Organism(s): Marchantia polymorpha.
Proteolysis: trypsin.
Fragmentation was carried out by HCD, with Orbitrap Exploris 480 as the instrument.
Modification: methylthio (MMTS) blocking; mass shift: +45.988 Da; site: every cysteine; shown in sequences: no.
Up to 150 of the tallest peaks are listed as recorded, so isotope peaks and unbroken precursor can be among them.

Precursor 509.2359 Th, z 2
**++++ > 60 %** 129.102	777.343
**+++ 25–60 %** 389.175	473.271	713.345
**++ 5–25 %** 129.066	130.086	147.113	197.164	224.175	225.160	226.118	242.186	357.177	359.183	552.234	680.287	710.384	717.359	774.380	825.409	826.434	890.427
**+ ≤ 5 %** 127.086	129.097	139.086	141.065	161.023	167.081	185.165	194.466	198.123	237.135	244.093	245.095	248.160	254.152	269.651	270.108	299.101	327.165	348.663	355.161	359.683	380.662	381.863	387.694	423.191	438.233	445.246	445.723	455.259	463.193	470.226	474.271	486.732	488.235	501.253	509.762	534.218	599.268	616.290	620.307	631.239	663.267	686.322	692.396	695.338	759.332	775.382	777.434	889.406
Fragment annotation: y1 (147.11); y2 (248.16); y4 (473.27); y5 (620.31); y6 (717.36); y6(2+) (359.18); y7 (774.38); y7(2+) (387.69); y8 (889.41); b2 (129.07); b3 (244.09); y1-H2O (129.10); y1-NH3 (130.09); y4-H2O (455.26); y7-CH4SO (710.38); y8-CH4SO (825.41); y6(2+) 13C (359.68); y4 13C (474.27); y7 13C (775.38)
Possible peptides:
#1 GADGPM[+15.9949]PQTK (confident)
Modifications: oxidation on M6
Mass error: -2.4 ppm
Intensity explained: 40%
Cleavages seen: 7 of 9
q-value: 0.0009
Specificity: one end was not made by the enzyme